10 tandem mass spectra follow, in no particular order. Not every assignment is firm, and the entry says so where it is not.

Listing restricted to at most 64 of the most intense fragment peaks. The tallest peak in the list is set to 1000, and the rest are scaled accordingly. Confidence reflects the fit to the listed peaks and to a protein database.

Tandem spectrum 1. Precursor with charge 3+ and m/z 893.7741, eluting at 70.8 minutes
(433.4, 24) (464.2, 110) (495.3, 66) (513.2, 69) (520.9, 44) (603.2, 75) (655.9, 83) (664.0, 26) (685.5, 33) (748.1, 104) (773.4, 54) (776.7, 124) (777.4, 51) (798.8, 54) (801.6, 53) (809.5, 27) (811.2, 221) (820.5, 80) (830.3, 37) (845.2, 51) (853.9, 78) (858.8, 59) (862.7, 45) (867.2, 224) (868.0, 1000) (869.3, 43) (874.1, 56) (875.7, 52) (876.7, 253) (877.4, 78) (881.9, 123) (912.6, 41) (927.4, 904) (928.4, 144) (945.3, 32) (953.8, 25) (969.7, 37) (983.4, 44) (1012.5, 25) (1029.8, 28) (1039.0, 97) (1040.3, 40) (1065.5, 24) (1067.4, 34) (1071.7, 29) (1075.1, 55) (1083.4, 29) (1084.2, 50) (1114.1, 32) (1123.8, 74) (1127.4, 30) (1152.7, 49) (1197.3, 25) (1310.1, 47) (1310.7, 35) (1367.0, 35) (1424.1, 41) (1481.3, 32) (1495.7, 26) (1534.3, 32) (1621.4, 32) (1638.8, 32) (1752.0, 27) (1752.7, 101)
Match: GGGGGGGIGGN[+0.9840]GGGGINLGGAGSLPGGLGLGDGGK
Assignment confidence: 0.90
Molecular formula: C109H179N37O42 | Precursor mass error: -0.1 ppm | Explained intensity: 68% | From protein: Uncharacterized protein (NPIL_72651, A0A8X6JY26)
Fragment matches: 464.2 = y11(2+), 513.2 = b8, 520.9 = y12(2+), 603.2 = y7, 655.9 = b18(2+), 685.5 = y17(2+), 748.1 = b21(2+), 773.4 = y9, 776.7 = b22(2+), 798.8 = y19(2+), 811.2 = b23-18(2+), 820.5 = b23(2+), 830.3 = y10, 868.0 = b24-18(2+), 876.7 = b24(2+), 912.6 = y22(2+), 927.4 = y11, 928.4 = y11+i, 1039.0 = b28(2+), 1065.5 = b16-18, 1067.4 = b29(2+), 1083.4 = b16, 1084.2 = y27(2+), 1127.4 = y13, 1152.7 = b31(2+), 1495.7 = b21, 1752.7 = b24

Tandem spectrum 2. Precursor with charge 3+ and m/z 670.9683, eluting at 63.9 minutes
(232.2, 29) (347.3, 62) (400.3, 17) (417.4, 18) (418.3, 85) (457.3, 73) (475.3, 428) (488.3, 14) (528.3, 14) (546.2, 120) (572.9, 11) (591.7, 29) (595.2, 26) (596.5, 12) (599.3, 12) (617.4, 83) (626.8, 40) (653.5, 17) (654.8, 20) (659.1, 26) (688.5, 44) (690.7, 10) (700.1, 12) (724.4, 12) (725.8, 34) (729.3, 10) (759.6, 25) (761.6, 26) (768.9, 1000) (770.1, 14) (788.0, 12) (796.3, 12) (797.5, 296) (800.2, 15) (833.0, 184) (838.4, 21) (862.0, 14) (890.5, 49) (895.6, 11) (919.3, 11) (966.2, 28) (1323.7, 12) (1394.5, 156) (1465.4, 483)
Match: unassigned

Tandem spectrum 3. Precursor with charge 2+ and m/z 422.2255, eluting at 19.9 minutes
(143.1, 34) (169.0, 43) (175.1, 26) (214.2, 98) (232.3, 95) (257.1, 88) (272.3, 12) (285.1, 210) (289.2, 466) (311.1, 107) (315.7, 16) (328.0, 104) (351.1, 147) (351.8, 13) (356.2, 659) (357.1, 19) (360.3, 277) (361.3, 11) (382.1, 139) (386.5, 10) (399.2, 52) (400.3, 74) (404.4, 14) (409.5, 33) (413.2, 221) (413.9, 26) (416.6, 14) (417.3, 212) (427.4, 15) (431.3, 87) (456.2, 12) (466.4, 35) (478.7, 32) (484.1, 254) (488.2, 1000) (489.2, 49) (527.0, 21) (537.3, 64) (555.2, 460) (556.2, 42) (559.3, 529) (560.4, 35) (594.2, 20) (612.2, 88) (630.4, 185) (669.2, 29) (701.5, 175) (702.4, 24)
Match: AAAAAAGAGGR
Assignment confidence: 0.99
Molecular formula: C33H58N14O12 | Precursor mass error: +0.7 ppm | Explained intensity: 87% | From protein: Major ampullate spidroin 3C variant 1 (MaSp3C1, A0A8X6USJ2) | Termini: one end was not made by the enzyme
Fragment matches: 143.1 = b2, 175.1 = y1, 214.2 = b3, 232.3 = y2, 257.1 = a4, 285.1 = b4, 289.2 = y3, 351.1 = y9(2+), 356.2 = b5, 357.1 = b5+i, 360.3 = y4, 361.3 = y4+i, 400.3 = y5-17, 413.2 = prec-18(2+), 417.3 = y5, 466.4 = b7-18, 484.1 = b7, 488.2 = y6, 489.2 = y6+i, 537.3 = b8-18, 555.2 = b8, 556.2 = b8+i, 559.3 = y7, 560.4 = y7+i, 612.2 = b9, 630.4 = y8, 701.5 = y9, 702.4 = y9+i

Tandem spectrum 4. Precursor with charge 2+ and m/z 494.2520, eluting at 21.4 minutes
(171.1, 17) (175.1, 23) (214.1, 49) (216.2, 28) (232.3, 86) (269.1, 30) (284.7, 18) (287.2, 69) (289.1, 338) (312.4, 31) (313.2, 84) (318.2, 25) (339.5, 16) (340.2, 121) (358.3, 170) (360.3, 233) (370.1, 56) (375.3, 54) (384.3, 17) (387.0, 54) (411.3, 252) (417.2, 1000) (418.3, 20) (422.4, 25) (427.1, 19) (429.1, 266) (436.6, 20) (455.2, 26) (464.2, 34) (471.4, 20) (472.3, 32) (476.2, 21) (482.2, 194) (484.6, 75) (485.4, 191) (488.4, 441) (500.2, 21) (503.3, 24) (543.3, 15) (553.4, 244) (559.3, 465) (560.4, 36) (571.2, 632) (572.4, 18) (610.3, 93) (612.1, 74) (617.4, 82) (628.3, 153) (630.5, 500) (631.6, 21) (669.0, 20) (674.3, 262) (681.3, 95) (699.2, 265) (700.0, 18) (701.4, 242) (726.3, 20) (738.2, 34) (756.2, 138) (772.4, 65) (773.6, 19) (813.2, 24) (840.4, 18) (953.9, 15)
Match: SGAAAAAAGAGGR
Assignment confidence: 0.99
Molecular formula: C38H66N16O15 | Precursor mass error: +0.1 ppm | Explained intensity: 85% | From protein: Major ampullate spidroin 3C variant 1 (MaSp3C1, A0A8X6USJ2) | Termini: one end was not made by the enzyme
Fragment matches: 175.1 = y1, 214.1 = y2-18, 216.2 = b3, 232.3 = y2, 269.1 = b4-18, 287.2 = b4, 289.1 = y3, 340.2 = b5-18, 358.3 = b5, 360.3 = y4, 387.0 = y10(2+), 411.3 = b6-18, 417.2 = y5, 418.3 = y5+i, 422.4 = y11(2+), 429.1 = b6, 472.3 = a7, 482.2 = b7-18, 485.4 = prec-18(2+), 488.4 = y6, 500.2 = b7, 553.4 = b8-18, 559.3 = y7, 560.4 = y7+i, 571.2 = b8, 572.4 = b8+i, 610.3 = b9-18, 628.3 = b9, 630.5 = y8, 631.6 = y8+i, 681.3 = b10-18, 699.2 = b10, 701.4 = y9, 756.2 = b11, 772.4 = y10, 773.6 = y10+i

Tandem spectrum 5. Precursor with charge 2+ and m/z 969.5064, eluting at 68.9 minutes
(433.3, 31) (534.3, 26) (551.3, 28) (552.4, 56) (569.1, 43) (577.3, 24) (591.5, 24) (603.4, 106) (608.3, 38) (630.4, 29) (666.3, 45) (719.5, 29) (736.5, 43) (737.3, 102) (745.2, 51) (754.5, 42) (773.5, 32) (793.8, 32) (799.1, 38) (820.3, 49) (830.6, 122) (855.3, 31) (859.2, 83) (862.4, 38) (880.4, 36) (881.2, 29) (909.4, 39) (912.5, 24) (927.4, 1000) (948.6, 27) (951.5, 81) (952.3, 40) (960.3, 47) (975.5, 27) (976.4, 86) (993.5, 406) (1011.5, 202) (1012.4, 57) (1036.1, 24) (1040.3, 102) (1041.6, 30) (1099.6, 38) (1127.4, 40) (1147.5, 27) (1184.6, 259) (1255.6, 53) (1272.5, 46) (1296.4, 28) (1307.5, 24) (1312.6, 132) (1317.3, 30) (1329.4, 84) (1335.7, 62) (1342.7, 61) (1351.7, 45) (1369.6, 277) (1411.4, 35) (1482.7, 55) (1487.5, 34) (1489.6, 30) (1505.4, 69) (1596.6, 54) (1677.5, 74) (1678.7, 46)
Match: GGGGINLGGAGSLPGGLGLGDGGK
Assignment confidence: 0.99
Molecular formula: C81H136N26O29 | Precursor mass error: +0.8 ppm | Explained intensity: 72% | From protein: Uncharacterized protein (NPIL_72651, A0A8X6JY26) | Termini: one end was not made by the enzyme
Fragment matches: 433.3 = y5, 551.3 = b7-18, 552.4 = b7-17, 569.1 = b7, 603.4 = y7, 608.3 = b8-18, 666.3 = b9-17, 736.5 = b10-18, 737.3 = b10-17, 754.5 = b10, 773.5 = y9, 830.6 = y10, 855.3 = y20(2+), 880.4 = b12-18, 909.4 = y11-18, 912.5 = y22(2+), 927.4 = y11, 993.5 = b13-18, 1011.5 = b13, 1012.4 = b13+i, 1040.3 = y12, 1127.4 = y13, 1147.5 = b15-18, 1184.6 = y14, 1255.6 = y15, 1312.6 = y16, 1335.7 = b17, 1351.7 = y17-18, 1369.6 = y17, 1482.7 = y18, 1596.6 = y19

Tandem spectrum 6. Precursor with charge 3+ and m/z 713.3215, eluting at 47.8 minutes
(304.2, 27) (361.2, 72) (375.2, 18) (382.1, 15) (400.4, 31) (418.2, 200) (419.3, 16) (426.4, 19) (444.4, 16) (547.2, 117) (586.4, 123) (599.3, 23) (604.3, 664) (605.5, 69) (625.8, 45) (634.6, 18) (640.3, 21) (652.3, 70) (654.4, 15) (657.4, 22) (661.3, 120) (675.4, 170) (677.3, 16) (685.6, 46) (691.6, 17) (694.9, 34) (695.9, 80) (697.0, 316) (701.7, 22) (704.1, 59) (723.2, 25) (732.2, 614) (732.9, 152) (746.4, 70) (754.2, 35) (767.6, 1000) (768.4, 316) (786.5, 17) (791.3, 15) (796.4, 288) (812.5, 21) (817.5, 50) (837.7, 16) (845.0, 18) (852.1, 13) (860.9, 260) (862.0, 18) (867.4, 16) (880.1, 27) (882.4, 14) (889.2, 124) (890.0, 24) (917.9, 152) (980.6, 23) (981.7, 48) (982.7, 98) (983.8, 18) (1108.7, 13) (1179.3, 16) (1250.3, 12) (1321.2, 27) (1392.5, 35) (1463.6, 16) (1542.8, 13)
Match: GP[+15.9949]GFGGYGPGSSAAAAAAAGEGGER
Assignment confidence: 0.70
Not ruled out: none of these, probability 0.30
Fragment matches: 304.2 = y2, 361.2 = y3, 375.2 = b4, 418.2 = y4, 419.3 = y4+i, 547.2 = y5, 604.3 = y6, 605.5 = y6+i, 625.8 = b15(2+), 652.3 = b7, 657.4 = y7-18, 661.3 = b16(2+), 675.4 = y7, 697.0 = b17(2+), 732.2 = b18(2+), 746.4 = y8, 767.6 = b19(2+), 796.4 = b20(2+), 817.5 = y9, 860.9 = b21(2+), 889.2 = b22(2+), 917.9 = b23(2+), 982.7 = b24(2+)

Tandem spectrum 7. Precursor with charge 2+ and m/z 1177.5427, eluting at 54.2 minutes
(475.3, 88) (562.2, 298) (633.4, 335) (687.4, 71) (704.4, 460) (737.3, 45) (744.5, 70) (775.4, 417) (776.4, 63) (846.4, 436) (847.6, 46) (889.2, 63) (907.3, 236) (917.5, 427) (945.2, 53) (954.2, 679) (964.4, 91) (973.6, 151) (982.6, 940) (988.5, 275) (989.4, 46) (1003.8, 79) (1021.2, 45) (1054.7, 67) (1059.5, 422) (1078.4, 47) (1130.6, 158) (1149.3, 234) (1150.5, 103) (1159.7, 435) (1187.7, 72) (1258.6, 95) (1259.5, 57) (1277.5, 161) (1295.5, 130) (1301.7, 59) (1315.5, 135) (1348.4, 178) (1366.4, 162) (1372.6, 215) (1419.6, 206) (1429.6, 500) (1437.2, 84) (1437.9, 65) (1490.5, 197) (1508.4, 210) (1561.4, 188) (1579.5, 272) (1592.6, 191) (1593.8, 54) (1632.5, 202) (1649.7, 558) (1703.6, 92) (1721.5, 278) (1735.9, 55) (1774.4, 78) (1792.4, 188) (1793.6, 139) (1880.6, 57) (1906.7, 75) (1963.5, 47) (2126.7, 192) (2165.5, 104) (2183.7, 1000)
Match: GIGYGP[+15.9949]GSGYGGGAGAAAAAAAASGEGGR
Assignment confidence: 0.70
Not ruled out: none of these, probability 0.30
Fragment matches: 475.3 = y5, 562.2 = y6, 633.4 = y7, 704.4 = y8, 744.5 = b9-18, 775.4 = y9, 776.4 = y9+i, 846.4 = y10, 847.6 = y10+i, 907.3 = b10-18, 917.5 = y11, 954.2 = y24(2+), 964.4 = b11-18, 973.6 = y25-18(2+), 982.6 = y25(2+) or b11, 988.5 = y12, 989.4 = y12+i, 1021.2 = b12-18, 1059.5 = y13, 1078.4 = b13-18, 1130.6 = y14, 1149.3 = y28(2+) or b14-18, 1187.7 = y15, 1258.6 = y16, 1259.5 = y16+i, 1277.5 = b16-18, 1295.5 = b16, 1315.5 = y17, 1348.4 = b17-18, 1366.4 = b17, 1372.6 = y18, 1419.6 = b18-18, 1429.6 = y19, 1490.5 = b19-18, 1508.4 = b19, 1579.5 = b20, 1592.6 = y20, 1593.8 = y20+i, 1649.7 = y21, 1703.6 = b22-18, 1906.7 = y24, 2126.7 = y26, 2183.7 = y27

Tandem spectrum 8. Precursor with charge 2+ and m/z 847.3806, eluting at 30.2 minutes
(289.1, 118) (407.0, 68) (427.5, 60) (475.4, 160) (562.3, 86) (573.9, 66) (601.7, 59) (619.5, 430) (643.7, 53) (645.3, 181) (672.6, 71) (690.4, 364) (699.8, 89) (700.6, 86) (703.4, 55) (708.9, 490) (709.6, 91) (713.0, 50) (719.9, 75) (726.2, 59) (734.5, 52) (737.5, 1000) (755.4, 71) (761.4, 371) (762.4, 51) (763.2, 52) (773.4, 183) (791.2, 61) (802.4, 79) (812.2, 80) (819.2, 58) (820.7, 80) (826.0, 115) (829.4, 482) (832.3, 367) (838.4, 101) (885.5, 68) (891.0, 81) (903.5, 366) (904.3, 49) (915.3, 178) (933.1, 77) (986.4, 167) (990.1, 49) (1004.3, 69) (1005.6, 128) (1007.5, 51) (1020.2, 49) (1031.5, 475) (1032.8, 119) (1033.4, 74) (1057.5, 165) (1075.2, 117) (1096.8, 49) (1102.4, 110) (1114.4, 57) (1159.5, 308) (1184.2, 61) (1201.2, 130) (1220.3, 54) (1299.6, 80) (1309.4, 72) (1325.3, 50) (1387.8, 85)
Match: GYGP[+15.9949]GSGAGAAAAAGSGEGGR
Assignment confidence: 0.70
Not ruled out: none of these, probability 0.30
Fragment matches: 289.1 = y3, 475.4 = y5, 562.3 = y6, 619.5 = y7, 645.3 = b8-18, 690.4 = y8, 699.8 = y18-18(2+), 708.9 = y18(2+), 737.5 = y19(2+), 761.4 = y9, 762.4 = y9+i, 773.4 = b10-18, 791.2 = b10, 819.2 = y20(2+), 832.3 = y10, 838.4 = prec-18(2+), 885.5 = y11-18, 903.5 = y11, 904.3 = y11+i, 915.3 = b12-18, 986.4 = b13-18, 1004.3 = b13, 1031.5 = y13, 1057.5 = b14-18, 1102.4 = y14, 1159.5 = y15, 1387.8 = b18-18

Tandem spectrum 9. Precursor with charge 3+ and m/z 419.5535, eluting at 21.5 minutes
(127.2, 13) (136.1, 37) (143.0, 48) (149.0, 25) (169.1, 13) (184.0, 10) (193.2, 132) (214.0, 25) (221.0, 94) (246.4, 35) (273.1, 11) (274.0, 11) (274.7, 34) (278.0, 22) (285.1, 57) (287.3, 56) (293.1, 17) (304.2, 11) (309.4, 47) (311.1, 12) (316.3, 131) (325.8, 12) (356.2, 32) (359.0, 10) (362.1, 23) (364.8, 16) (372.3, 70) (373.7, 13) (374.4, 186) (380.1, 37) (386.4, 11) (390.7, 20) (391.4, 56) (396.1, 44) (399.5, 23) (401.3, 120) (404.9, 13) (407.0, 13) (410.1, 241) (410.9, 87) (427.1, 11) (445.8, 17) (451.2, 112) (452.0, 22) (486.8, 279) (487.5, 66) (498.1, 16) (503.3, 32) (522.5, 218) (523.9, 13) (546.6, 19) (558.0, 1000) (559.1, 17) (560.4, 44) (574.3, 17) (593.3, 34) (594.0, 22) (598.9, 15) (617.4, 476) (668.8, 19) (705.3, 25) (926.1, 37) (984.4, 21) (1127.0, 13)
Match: AAAAAAAADGAGGRR
Assignment confidence: 0.99
Molecular formula: C49H85N21O18 | Precursor mass error: +0.4 ppm | Explained intensity: 49% | Termini: one end was not made by the enzyme
Fragment matches: 143.0 = b2, 214.0 = b3, 287.3 = y6(2+), 356.2 = b5, 362.1 = b10-18(2+), 380.1 = y8(2+), 396.1 = y14(3+), 410.1 = b6-17, 451.2 = y10(2+), 486.8 = y11(2+), 522.5 = y12(2+), 558.0 = y13(2+), 593.3 = y14(2+)

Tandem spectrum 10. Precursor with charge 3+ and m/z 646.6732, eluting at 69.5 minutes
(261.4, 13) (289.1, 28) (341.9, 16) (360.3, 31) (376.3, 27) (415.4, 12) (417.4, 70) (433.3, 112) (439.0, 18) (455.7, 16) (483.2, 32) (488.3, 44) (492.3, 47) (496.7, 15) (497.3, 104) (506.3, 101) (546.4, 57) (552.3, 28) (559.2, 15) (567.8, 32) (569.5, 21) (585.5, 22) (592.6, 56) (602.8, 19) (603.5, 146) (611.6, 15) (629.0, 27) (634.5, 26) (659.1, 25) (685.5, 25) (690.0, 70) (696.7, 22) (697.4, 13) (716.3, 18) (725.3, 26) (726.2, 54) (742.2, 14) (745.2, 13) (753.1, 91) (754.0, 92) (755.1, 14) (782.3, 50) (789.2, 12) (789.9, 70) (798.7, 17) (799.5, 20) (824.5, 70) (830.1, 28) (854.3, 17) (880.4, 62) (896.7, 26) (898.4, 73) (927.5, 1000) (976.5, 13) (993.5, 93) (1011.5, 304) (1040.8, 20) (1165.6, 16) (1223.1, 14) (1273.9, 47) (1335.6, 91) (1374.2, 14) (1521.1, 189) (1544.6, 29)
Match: GGGGINLGGAGSLPGGLGLGDGGK
Assignment confidence: 0.99
Molecular formula: C81H136N26O29 | Precursor mass error: +0.6 ppm | Explained intensity: 63% | From protein: Uncharacterized protein (NPIL_72651, A0A8X6JY26) | Termini: one end was not made by the enzyme
Fragment matches: 376.3 = y4, 433.3 = y5, 497.3 = b13-18(2+), 506.3 = b13(2+), 546.4 = y6, 552.3 = b7-17, 569.5 = b7, 603.5 = y7, 685.5 = y17(2+), 753.1 = b19(2+), 789.9 = y19-18(2+), 880.4 = b12-18, 896.7 = b23(2+), 898.4 = b12, 927.5 = y11, 993.5 = b13-18, 1011.5 = b13, 1165.6 = b15, 1335.6 = b17

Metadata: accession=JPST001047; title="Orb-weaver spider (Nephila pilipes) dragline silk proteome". Derived from Nephila pilipes. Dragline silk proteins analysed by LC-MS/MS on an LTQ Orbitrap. Peptides were produced with trypsin as the protease. The peptides were measured on LTQ Orbitrap. The fragment scans are low resolution (about ±0.5 m/z).